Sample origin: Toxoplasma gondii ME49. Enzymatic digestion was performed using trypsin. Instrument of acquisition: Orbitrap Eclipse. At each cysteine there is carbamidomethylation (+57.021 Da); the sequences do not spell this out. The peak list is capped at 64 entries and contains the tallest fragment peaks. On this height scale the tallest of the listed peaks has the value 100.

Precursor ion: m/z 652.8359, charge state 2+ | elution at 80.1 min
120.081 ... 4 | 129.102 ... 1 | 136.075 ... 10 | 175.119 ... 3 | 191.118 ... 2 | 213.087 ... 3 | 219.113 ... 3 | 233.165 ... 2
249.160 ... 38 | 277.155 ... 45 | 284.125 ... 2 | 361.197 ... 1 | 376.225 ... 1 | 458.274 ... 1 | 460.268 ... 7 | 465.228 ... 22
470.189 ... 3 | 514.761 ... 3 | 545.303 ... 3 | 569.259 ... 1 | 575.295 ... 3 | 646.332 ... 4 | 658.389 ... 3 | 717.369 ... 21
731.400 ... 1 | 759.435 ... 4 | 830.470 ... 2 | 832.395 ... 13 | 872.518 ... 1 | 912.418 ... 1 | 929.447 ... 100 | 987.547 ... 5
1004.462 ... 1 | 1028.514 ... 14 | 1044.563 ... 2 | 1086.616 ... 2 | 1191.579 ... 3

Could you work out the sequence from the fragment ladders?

Taking the precursor at m/z 652.8359 with its charge of 2+, we get a neutral mass of 1303.657 Da.

y series read C-terminus first; origin at water plus a proton (19.018):
y1 175.119: +156.101 = R
y2 361.197: +186.078 = W
y3 460.268: +99.071 = V
y4 575.295: +115.027 = D
y5 646.332: +71.037 = A
y6 717.369: +71.037 = A
y7 832.395: +115.026 = D
y8 929.447: +97.052 = P
y9 1028.514: +99.067 = V
y10 1191.579: +163.065 = Y
How far from the last y ion to MH+? 113.09 = L/I

b series, N-terminal end first, starting from the mass of a proton (1.007):
b2 277.155: +276.148 = a gap that could be L/I + Y
b3 376.225: +99.070 = V

The spectrum matches IYVPDAADVWR, whose calculated mass is 1303.656 Da. The masses do not tell L from I, so that choice is not read from the ladders.

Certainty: secure
Explained peaks: 175.119 (y1), 361.197 (y2), 460.268 (y3), 575.295 (y4), 646.332 (y5), 717.369 (y6), 832.395 (y7), 929.447 (y8), 465.228 (y8^2), 1028.514 (y9), 514.761 (y9^2), 1191.579 (y10), 277.155 (b2), 376.225 (b3), 912.418 (y8-NH3), 249.160 (a2), 213.087 (internal-PD), 284.125 (internal-PDA), 470.189 (internal-PDAAD), 569.259 (internal-PDAADV), 136.075 (imm Y)